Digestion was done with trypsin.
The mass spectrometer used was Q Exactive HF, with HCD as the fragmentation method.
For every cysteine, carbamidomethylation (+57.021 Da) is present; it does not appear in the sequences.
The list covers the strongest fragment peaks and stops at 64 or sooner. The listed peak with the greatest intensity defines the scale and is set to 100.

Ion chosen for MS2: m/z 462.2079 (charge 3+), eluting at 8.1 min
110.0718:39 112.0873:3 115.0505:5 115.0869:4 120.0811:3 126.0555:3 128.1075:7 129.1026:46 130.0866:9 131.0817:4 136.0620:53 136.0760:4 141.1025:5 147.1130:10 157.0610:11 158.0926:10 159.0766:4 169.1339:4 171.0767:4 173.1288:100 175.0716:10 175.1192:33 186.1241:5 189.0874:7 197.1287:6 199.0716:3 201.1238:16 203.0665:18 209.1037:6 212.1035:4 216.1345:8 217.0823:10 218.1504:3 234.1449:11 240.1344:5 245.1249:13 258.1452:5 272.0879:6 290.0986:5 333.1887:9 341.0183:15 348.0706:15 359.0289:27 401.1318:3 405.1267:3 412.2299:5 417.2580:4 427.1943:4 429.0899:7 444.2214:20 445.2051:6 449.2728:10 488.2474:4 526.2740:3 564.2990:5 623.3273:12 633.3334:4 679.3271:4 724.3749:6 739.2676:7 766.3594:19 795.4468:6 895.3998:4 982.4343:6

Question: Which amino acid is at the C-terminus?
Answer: The residue is lysine (K).

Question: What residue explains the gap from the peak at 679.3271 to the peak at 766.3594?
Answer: The gap amounts to 87.0323; the matching residue is serine (S) at residue mass 87.0320.

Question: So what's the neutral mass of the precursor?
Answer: The neutral mass is 1383.602 Da, from (m/z − 1.00728) × 3.

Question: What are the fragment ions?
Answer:
y1 147.1130
y2 234.1449
y4 449.2728
y5 564.2990
y6 679.3271
y7 766.3594
y8 895.3998
y9 982.4343
b2 201.1238
y1-18 129.1026
y1-17 130.0866
y2-18 216.1345
a2 173.1288
internal SDS-18 272.0879
internal SDS 290.0986
internal SDDS 405.1267

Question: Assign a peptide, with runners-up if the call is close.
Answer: SLSDSESDDSKSK (0.99)

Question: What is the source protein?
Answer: Chromobox protein homolog 3 (Cbx3, P23198), residues 93 to 105.

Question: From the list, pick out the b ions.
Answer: b2.